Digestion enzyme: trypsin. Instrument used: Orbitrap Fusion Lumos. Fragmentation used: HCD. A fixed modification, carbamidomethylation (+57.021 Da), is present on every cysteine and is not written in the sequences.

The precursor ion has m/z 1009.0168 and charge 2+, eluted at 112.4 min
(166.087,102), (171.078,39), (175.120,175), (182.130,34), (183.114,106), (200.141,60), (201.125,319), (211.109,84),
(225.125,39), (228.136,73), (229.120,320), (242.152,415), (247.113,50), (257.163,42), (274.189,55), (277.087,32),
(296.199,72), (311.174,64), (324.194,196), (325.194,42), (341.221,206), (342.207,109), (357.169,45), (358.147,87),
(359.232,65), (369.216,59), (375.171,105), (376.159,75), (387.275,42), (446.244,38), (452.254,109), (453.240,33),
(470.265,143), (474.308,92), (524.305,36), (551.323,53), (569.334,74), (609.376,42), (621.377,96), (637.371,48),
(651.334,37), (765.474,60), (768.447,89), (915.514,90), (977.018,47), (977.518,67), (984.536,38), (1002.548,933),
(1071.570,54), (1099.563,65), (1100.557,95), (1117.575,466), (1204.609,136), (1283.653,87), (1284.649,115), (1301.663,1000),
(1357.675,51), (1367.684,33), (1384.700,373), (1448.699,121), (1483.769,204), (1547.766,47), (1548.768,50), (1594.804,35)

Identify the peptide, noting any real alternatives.
EVLQVM[+15.9949]PSDSFFFSIVR
ID confidence: 99%

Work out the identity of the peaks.
| m/z | ion |
|---|---|
| 1301.66 | y11 |
| 1002.55 | y8 |
| 1117.58 | y9 |
| 242.15 | int(LQ) |
| 1384.70 | y12-CH4SO |
| 229.12 | b2 |
| 201.13 | a2 |
| 341.22 | int(VLQ) |
| 1483.77 | y13-CH4SO |
| 324.19 | b3-H2O |
| 175.12 | y1 |
| 470.27 | b4 |
| 1204.61 | y10 |
| 1448.70 | y12 |
| 1284.65 | y11-H2O M+1 |
| 342.21 | b3 |
| 452.25 | b4-H2O |
| 375.17 | int(QVM[+15.9949]) |
| 621.38 | y5 |
| 1100.56 | y9-NH3 |
| 474.31 | y4 |
| 915.51 | y7 |
| 768.45 | y6 |
| 1283.65 | y11-H2O |
| 211.11 | b2-H2O |
| 569.33 | b5 |
| 228.14 | int(QV) |
| 977.52 | p-CH4SO 2+ M+1 |
| 1099.56 | y9-H2O |
| 200.14 | int(QV-CO) |
| 274.19 | y2 |
| 551.32 | b5-H2O |
| 1548.77 | y13 M+1 |
| 247.11 | int(VM[+15.9949]) |
| 977.02 | p-CH4SO 2+ |
| 1547.77 | y13 |
| 387.28 | y3 |
| 257.16 | y2-NH3 |
| 984.54 | y8-H2O |
| 651.33 | y11 2+ |
| 453.24 | b4-NH3 |

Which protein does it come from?
Galactose-3-O-sulfotransferase 4 (GAL3ST4, Q96RP7), residues 143 to 159.

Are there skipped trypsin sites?
No site was missed.

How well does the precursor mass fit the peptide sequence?
Against the calculated m/z of 1009.0086, the error is +8.1 ppm.

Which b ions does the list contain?
b2, b3, b4 and b5.